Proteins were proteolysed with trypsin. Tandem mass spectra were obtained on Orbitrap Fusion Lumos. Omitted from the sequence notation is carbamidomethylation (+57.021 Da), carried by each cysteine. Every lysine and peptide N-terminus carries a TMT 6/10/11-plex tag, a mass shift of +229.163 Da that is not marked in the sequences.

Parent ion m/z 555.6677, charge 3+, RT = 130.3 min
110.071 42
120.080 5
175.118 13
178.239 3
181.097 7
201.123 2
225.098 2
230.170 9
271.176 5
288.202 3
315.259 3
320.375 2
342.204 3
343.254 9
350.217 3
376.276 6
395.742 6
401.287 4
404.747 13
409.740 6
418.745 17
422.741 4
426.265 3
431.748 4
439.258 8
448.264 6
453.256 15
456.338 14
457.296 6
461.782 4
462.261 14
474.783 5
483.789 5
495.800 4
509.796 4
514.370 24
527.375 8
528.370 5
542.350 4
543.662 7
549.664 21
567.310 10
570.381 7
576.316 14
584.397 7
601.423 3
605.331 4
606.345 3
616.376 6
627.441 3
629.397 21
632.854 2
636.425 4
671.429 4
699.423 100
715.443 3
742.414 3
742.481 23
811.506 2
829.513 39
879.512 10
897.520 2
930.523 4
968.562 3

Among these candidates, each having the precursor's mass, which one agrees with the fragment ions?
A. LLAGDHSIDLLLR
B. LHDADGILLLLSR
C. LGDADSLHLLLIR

Option A. Matching the b and y ions to the spectrum gives 18 for A, 2 for B and 7 for C.

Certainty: 0.99
Fragment matches: 110.07 -> immonium H | 175.12 -> y1 | 201.12 -> internal SI | 225.10 -> internal HS | 230.17 -> cleaved tag | 271.18 -> y2-17 | 288.20 -> y2 | 315.26 -> a1 | 342.20 -> internal IDL | 343.25 -> b1 | 401.29 -> y3 | 409.74 -> b6-18(2+) | 418.75 -> b6(2+) | 453.26 -> b7-18(2+) | 456.34 -> b2 | 462.26 -> b7(2+) | 474.78 -> y8-18(2+) | 483.79 -> y8(2+) | 509.80 -> b8-18(2+) | 514.37 -> y4 | 527.38 -> b3 | 549.66 -> precursor-18(3+) | 567.31 -> b9-18(2+) | 576.32 -> b9(2+) | 584.40 -> b4 | 605.33 -> y11(2+) | 629.40 -> y5 | 632.85 -> b10(2+) | 671.43 -> a5 | 699.42 -> b5 | 742.48 -> y6 | 811.51 -> y7-18 | 829.51 -> y7